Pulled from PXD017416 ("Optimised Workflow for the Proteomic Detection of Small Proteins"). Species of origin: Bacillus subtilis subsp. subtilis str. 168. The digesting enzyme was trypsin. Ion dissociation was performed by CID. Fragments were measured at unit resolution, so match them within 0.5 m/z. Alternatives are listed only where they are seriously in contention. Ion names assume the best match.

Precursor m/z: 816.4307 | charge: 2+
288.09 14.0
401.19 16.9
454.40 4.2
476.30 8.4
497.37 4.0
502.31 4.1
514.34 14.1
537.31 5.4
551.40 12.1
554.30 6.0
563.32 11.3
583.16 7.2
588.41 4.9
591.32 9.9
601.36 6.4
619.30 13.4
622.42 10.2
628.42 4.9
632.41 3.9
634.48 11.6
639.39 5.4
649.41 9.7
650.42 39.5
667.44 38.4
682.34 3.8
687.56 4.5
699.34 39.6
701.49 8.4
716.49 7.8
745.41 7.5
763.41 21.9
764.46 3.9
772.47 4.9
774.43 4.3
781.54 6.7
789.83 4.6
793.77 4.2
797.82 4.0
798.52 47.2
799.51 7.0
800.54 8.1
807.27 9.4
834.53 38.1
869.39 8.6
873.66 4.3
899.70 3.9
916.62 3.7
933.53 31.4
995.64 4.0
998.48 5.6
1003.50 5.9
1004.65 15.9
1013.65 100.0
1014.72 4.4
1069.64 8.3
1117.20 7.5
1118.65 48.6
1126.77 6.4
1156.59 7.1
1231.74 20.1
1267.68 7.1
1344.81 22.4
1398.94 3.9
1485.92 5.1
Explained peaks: {"y4": 476.30, "y5 +S": 563.32, "y6 +A": 634.48, "y7 +E": 763.41, "y8 +A": 834.53, "y9 +V": 933.53, "y10 +A": 1004.65, "y11 +N": 1118.65, "y12 +I": 1231.74, "y13 +L": 1344.81, "b2 +[Carbamidomethyl]-TE": 288.09, "b3 +L": 401.19, "b4 +I": 514.34, "b5 +N": 628.42, "b6 +A": 699.34, "b7 +V": 798.52, "b8 +A": 869.39, "b9 +E": 998.48, "b10 +A": 1069.64, "b11 +S": 1156.59, "b14 +ELS": 1485.92, "y7-18": 745.41, "b6-17": 682.34, "b7-17": 781.54, "b12-18": 1267.68, "prec-18(2+)": 807.27, "y7+i": 764.46, "b7+i": 799.51}
Ranking:
- [Carbamidomethyl]-TELINAVAEASELSK (moderate)
Observed mass: 1630.847 Da